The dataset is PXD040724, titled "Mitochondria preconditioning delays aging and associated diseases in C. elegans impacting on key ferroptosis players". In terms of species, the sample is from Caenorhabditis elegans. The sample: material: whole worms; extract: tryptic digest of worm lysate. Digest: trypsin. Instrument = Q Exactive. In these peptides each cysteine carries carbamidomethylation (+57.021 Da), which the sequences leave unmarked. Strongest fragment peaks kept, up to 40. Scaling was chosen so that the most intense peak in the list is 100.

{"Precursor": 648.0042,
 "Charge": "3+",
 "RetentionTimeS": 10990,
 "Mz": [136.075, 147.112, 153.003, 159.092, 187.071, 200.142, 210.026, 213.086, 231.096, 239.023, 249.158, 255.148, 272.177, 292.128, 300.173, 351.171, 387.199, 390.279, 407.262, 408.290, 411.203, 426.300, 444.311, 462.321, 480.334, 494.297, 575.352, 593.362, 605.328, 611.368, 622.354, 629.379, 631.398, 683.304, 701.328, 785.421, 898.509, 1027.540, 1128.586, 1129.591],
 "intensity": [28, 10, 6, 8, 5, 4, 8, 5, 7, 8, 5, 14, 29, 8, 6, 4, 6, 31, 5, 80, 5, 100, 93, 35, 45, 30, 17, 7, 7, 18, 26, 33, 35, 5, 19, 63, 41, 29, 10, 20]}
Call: WLSGEQLTELYQSFIK
Match confidence: very high, 99%
Molecular formula: C91H136N20O27; Calculated mass: 1940.9884 Da; Error: +1.2 ppm; Matched intensity: 35%; Bonds covered: 11 of 15; Protein's organism: Caenorhabditis elegans; Order not fixed by the main ion series: W1-L2, G4-Q6, F14-I15
Peaks accounted for:
136.075: immonium Y
147.112: y1
159.092: immonium W
272.177: a2
300.173: b2
387.199: b3
407.262: y3
494.297: y4
605.328: y5-NH3
622.354: y5
683.304: b6-H2O
701.328: b6
785.421: y6
898.509: y7
1027.540: y8
1128.586: y9